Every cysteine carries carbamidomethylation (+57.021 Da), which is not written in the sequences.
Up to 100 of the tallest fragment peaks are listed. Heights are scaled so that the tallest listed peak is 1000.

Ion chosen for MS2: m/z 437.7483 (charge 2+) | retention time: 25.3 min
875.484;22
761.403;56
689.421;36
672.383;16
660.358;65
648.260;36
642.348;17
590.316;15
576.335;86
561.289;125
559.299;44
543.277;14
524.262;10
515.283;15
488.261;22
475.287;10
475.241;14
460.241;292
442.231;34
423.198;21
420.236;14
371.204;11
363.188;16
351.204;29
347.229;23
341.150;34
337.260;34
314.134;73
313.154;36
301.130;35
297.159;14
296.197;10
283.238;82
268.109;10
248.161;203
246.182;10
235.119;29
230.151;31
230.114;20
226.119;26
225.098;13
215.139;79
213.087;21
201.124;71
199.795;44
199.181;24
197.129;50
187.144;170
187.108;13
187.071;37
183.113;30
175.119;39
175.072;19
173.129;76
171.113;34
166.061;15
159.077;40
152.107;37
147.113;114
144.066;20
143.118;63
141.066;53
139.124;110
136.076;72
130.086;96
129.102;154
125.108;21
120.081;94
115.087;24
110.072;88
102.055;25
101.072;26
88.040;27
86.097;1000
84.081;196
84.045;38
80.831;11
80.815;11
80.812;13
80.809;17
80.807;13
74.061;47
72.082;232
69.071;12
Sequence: LTVTPDTK
Est. probability: 0.99
Chemical formula: C38H67N9O14; Monoisotopic mass: 873.4807 Da; Error: +1.5 ppm; Intensity explained: 65%; Bonds covered: 7 of 7; Source protein: ATP-binding protein (FUT82_11435, A0A0B7GW93); Residues: 7-14; Measured neutral mass: 873.482 Da; Order not shown by the fragments: none
Interpreted peaks: 72.082 is immonium V, 74.061 is immonium T, 84.081 is immonium K-NH3, 86.097 is immonium L/I, 88.040 is immonium D, 129.102 is y1-H2O, 130.086 is y1-NH3, 147.113 is y1, 173.129 is int(TV-CO), 183.113 is int(TV-H2O), 187.144 is a2, 197.129 is b2-H2O, 201.124 is int(TV), 213.087 is int(PD), 215.139 is b2, 230.151 is y2-H2O, 248.161 is y2, 296.197 is b3-H2O, 314.134 is int(TPD), 363.188 is y3, 442.231 is y4-H2O, 460.241 is y4, 543.277 is y5-H2O, 561.289 is y5, 642.348 is y6-H2O, 660.358 is y6, 761.403 is y7
Another precursor seems to contribute: ADLTQTVK [z=2] - 187.071 is b2, 246.182 is y2, 347.229 is y3, 475.287 is y4, 576.335 is y5, 689.421 is y6

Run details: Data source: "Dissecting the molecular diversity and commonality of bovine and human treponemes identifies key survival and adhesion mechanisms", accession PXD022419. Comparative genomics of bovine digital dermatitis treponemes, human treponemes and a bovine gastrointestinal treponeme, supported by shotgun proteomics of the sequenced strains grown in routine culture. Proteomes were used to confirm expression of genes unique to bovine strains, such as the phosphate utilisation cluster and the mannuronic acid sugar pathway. Sample details: organism: Treponema phagedenis; material: cell pellet. Digested with trypsin. Instrument = Q Exactive.